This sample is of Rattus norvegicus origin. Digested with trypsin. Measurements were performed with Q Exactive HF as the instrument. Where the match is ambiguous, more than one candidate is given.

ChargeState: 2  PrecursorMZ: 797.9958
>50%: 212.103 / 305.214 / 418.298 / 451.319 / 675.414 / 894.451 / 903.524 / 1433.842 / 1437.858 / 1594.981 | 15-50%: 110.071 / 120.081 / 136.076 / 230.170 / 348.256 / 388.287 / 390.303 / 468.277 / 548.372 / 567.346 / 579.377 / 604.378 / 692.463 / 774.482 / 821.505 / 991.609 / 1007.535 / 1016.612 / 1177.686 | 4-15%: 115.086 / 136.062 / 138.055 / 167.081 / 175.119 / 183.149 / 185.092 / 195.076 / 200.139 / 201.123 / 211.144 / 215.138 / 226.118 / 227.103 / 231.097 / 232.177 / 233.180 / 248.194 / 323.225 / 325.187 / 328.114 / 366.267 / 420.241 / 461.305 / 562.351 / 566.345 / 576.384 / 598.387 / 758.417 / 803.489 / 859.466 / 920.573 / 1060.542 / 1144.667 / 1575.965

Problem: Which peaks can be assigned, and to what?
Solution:
tag ion	305.214
a1	390.303
b1	418.298
y1	451.319
y2-NH3	562.351
a2	576.384
y2	579.377
b2	604.378
b3	675.414
y3	692.463
b4	774.482
y4-H2O	803.489
y4	821.505
b5	903.524
y5	920.573
y6	991.609
b6	1016.612
b7	1144.667
y7	1177.686
precursor	1594.981

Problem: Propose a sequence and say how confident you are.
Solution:
1) [+304.2071]-LWAVELQK[+304.2071], probability 0.99

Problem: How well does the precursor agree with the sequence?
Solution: The calculated m/z equals 797.9943; accordingly, the error equals +1.9 ppm.

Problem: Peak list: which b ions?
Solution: b1, b2, b3, b4, b5, b6 and b7.

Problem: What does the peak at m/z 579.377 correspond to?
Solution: At m/z 579.377 the ion is y2, which denotes the last 2 residues (QK), charge 1+.

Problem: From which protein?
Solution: Synaptojanin-1 (Synj1, Q62910), residues 610 to 617.